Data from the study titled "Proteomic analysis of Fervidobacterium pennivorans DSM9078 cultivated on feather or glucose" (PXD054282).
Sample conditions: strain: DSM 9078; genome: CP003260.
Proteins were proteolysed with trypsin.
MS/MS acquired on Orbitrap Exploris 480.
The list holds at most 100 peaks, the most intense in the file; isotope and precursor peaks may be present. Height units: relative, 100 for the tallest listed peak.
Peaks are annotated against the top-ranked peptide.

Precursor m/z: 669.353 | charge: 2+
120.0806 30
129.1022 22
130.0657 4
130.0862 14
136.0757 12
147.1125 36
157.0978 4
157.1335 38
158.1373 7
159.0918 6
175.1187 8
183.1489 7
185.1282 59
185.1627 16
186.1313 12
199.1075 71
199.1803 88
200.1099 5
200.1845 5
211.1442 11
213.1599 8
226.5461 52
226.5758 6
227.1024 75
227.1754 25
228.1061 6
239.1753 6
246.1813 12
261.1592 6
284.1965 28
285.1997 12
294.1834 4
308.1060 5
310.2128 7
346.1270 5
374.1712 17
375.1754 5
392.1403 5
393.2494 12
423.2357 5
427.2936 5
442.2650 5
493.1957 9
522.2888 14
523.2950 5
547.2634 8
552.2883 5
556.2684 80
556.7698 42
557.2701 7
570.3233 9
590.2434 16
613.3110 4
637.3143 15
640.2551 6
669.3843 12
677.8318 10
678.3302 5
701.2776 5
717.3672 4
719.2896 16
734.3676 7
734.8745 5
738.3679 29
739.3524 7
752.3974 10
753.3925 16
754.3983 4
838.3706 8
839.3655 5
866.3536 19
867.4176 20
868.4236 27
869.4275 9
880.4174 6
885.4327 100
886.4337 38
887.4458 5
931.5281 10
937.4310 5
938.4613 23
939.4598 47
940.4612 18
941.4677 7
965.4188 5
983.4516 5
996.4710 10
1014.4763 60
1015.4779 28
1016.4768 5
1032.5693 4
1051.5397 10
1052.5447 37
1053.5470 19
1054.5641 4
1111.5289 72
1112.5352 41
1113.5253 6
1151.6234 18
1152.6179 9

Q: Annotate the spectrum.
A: 147.1125 y1 +K; 246.1813 y2 +V; 393.2494 y3 +F; 522.2888 y4 +E; 637.3143 y5 +D; 738.3679 y6 +T; 885.4327 y7 +F; 1014.4763 y8 +E; 1111.5289 y9 +P; 556.2684 y9²⁺; 227.1754 b2 +IL; 129.1022 y1-H2O; 130.0862 y1-NH3; 867.4176 y7-H2O; 996.4710 y8-H2O; 547.2634 y9-H2O²⁺; 199.1803 a2; 183.1489 internal LP-CO; 199.1075 internal PE-CO; 211.1442 internal LP; 227.1024 internal PE; 346.1270 internal TDE; 374.1712 internal PEF; 493.1957 internal EFTD; 590.2434 internal PEFTD; 719.2896 internal PEFTDE; 120.0806 F immonium; 200.1099 internal PE-CO+i; 200.1845 a2+i; 228.1061 internal PE+i; 375.1754 internal PEF+i; 523.2950 y4+i; 556.7698 y9²⁺+i; 557.2701 y9²⁺+2i; 886.4337 y7+i; 1015.4779 y8+i; 1016.4768 y8+2i; 1112.5352 y9+i

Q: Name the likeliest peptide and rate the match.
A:
- ILPEFTDEFVK [near certain, 99%]
Another precursor seems to contribute: ALVLADSLEFTR (2+), giving 175.1187 y1; 185.1282 b2; 284.1965 b3; 423.2357 y3; 752.3974 y6; 938.4613 y8; 1051.5397 y9